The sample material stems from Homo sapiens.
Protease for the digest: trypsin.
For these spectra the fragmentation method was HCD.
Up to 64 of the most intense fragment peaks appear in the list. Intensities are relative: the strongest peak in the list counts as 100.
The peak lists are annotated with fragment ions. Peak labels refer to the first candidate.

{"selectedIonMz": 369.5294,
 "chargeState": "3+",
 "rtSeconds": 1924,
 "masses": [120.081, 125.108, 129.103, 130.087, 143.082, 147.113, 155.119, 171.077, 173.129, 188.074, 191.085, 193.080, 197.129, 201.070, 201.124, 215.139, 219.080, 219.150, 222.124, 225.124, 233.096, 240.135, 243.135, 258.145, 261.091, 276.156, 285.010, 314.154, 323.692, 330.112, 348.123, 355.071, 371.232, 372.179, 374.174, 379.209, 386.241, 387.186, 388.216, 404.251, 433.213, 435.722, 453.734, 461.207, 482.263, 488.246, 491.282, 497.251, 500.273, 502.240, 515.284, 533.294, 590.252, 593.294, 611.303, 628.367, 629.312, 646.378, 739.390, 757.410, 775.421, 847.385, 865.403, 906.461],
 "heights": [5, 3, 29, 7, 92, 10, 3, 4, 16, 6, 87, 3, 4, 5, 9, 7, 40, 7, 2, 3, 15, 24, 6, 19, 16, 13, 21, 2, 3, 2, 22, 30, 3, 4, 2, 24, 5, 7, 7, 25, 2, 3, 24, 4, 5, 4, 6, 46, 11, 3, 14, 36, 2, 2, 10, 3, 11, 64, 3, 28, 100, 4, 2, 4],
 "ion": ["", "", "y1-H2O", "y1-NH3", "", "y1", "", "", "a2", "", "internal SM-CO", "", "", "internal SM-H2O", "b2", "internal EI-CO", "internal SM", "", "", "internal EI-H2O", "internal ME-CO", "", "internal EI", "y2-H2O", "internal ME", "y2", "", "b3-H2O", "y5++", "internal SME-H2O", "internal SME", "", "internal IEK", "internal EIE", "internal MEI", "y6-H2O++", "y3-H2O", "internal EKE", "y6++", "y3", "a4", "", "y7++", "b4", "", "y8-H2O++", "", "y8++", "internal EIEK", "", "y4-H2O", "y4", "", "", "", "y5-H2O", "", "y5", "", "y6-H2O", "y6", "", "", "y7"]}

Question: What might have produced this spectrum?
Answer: LSMEIEKEK (confidence 0.99)

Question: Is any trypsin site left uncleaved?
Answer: 1: after K7.